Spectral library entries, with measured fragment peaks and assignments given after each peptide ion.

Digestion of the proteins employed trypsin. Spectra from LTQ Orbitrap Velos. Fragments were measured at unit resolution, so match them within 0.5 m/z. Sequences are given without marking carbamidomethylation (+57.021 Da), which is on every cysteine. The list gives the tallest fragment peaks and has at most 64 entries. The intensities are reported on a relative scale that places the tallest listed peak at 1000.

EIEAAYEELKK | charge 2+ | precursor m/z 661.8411
(354.22, 38) (b3-18)
(388.35, 25) (y3)
(425.27, 57) (b4-18)
(461.34, 25)
(476.46, 50)
(496.32, 60) (b5-18)
(514.39, 38) (b5)
(515.32, 91)
(516.34, 35)
(517.39, 47) (y4)
(522.65, 55)
(523.46, 26)
(531.72, 55)
(532.41, 36)
(533.35, 28)
(541.04, 115) (y9^2)
(542.22, 32)
(576.67, 29)
(587.56, 25)
(594.67, 39)
(595.44, 37)
(597.52, 43)
(600.34, 24)
(602.51, 28)
(606.57, 28)
(608.57, 33)
(609.49, 25)
(614.56, 32)
(615.63, 55)
(616.48, 96)
(617.45, 107)
(618.42, 1000)
(619.09, 53)
(624.19, 33)
(625.26, 57)
(626.30, 56)
(627.26, 27)
(628.45, 47) (y5-18)
(629.62, 33)
(630.55, 30)
(631.60, 35)
(632.53, 35)
(633.45, 44)
(634.58, 42)
(635.54, 27)
(639.61, 28)
(642.51, 104)
(643.48, 391)
(644.44, 213)
(645.42, 43)
(646.44, 79) (y5)
(647.44, 34) (y5 isotope)
(649.66, 29)
(651.64, 142)
(652.96, 708) (precursor-18^2)
(785.42, 42)
(809.46, 156) (y6)
(810.45, 64) (y6 isotope)
(880.44, 122) (y7)
(881.46, 46) (y7 isotope)
(951.50, 88) (y8)
(952.49, 37) (y8 isotope)
(1080.53, 86) (y9)
(1081.55, 59) (y9 isotope)
Estimated confidence: 0.99